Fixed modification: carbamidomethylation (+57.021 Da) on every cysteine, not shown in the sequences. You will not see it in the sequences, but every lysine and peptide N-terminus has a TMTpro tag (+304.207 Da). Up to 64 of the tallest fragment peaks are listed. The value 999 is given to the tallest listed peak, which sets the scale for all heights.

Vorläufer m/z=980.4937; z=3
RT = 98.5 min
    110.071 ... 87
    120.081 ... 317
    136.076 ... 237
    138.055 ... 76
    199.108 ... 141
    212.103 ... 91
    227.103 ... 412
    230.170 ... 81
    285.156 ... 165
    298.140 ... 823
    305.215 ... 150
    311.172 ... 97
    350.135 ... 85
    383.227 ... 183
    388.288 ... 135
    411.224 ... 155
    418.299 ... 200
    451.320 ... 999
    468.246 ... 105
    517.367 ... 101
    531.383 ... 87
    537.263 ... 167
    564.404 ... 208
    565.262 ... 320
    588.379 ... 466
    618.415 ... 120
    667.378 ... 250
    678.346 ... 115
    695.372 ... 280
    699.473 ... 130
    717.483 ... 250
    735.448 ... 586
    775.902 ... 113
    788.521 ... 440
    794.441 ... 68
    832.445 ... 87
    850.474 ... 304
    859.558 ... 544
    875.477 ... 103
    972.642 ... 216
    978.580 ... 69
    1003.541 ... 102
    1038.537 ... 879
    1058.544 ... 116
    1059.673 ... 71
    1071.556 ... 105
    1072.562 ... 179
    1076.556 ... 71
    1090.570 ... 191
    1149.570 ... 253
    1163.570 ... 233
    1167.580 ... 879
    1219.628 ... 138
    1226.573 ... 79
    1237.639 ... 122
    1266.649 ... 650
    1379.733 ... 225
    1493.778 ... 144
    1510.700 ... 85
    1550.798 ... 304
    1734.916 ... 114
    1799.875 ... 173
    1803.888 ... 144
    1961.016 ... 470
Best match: IVTVAAISQDSNPATPNVSTNMEEF
Confidence in the match: fairly confident, 90%
Elemental formula: C120[13C]7H204N30[15N]2O45S | Calculated monoisotopic mass: 2938.4555 Da | Precursor error: +1.3 ppm | Cleavages seen: 8 of 24 | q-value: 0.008 | Protein's organism: Rattus norvegicus | Stretches of unproven order: Q9-F25
Assignments: 120.081 = immonium F, 305.215 = intact tag, 418.299 = b1, 517.367 = b2, 618.415 = b3, 699.473 = b4-H2O, 717.483 = b4, 788.521 = b5, 859.558 = b6, 972.642 = b7, 1059.673 = b8

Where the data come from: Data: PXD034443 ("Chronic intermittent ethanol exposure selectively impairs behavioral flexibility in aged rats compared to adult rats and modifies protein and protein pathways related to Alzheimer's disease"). Sample source (organism): Rattus norvegicus. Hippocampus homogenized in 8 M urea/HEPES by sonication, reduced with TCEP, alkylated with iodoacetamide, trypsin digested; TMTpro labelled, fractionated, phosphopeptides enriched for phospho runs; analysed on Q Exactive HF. Conditions of this sample: material: hippocampus; time: aged (70 weeks old at start); tmt mix: ethanol gavage and water gavage rats; fraction: 1. Digestion was done with trypsin. Spectrometer: Q Exactive HF.